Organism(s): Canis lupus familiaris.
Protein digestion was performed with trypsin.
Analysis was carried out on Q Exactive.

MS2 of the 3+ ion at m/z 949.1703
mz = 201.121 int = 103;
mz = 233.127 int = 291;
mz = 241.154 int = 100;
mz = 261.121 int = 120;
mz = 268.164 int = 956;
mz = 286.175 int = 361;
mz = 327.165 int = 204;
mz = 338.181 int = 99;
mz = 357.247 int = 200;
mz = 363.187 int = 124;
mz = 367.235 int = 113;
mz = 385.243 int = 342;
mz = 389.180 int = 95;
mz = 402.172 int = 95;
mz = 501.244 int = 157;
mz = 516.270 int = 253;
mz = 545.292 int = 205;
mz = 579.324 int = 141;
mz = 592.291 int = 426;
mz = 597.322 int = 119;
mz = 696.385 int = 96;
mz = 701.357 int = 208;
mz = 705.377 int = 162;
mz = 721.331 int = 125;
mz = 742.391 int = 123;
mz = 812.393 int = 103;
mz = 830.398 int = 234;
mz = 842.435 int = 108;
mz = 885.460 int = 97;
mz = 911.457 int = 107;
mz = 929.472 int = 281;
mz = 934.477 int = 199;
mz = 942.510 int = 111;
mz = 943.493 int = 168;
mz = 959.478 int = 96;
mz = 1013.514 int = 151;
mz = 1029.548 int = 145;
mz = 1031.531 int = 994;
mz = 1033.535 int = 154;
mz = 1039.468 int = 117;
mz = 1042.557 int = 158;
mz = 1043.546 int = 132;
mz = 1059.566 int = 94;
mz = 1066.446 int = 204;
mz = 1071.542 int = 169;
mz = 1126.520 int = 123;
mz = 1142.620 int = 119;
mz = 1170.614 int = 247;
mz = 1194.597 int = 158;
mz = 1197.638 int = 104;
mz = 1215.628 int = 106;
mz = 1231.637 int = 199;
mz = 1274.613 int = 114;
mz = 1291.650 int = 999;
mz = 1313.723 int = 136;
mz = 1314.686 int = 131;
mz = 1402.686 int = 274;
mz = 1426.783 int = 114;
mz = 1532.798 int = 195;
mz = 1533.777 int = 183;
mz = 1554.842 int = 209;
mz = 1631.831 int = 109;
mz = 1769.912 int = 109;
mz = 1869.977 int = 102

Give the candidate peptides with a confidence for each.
{"VSVVVETVYTHVLQPYPTQITQSEK": 0.99}

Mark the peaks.
201.121 → TV internal
233.127 → PY-CO internal
261.121 → PY internal
268.164 → b3-H2O
286.175 → b3
327.165 → PTQ internal
338.181 → THV internal
357.247 → a4
363.187 → y3
367.235 → b4-H2O
385.243 → b4
389.180 → QPY internal
501.244 → VYTH internal
516.270 → y9++
592.291 → y5
696.385 → b7-H2O
701.357 → y12-H2O++
705.377 → y6
934.477 → y8
943.493 → parent-NH3+++
1013.514 → y9-H2O
1031.531 → y9
1059.566 → b10-H2O
1194.597 → y10
1274.613 → y11-NH3
1291.650 → y11
1313.723 → b12
1402.686 → y12-NH3
1426.783 → b13
1532.798 → y13
1554.842 → b14
1869.977 → y16